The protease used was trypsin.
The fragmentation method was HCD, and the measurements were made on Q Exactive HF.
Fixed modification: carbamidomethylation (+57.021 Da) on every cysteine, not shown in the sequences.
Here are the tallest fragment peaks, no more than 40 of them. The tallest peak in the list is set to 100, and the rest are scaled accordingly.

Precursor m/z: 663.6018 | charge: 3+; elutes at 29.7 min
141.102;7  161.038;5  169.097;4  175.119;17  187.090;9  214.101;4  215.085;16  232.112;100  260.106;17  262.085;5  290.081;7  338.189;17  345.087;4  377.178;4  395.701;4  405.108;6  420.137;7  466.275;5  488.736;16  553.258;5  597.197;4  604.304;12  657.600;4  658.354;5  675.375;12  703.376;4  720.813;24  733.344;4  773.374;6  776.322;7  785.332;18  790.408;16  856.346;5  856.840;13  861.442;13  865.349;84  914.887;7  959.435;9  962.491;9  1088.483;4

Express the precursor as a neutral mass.
With 1.00728 as the proton mass, (m/z − 1.00728) × 3 = 1987.784 Da.

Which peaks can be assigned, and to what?
y1 +R	175.119
y5	675.375
y5 2+	338.189
y6 2+ +D	395.701
y8 2+ +GE	488.736
y9 2+ +E	553.258
y12 2+ +DGY	720.813
y13 2+ +E	785.332
y14 2+ +C	865.349
y15 2+ +V	914.887
b2 +CV	260.106
b3 +C	420.137
y6-NH3	773.374
y8-NH3	959.435
y9-NH3	1088.483
y13-H2O 2+	776.322
y14-H2O 2+	856.346
y14-NH3 2+	856.840
a2	232.112
p-H2O 3+	657.600
internal-CE-CO	262.085
internal-CE	290.081
internal-CED	405.108

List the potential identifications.
CVCEDGYEGEDCAIRR
Certainty: 99%
Likely co-fragmented peptide: DSCTASVQVSDR/2 at m/z 662.79, with y3 377.178, y5 604.304, y6 703.376, y7 790.408, y8 861.442, y9 962.491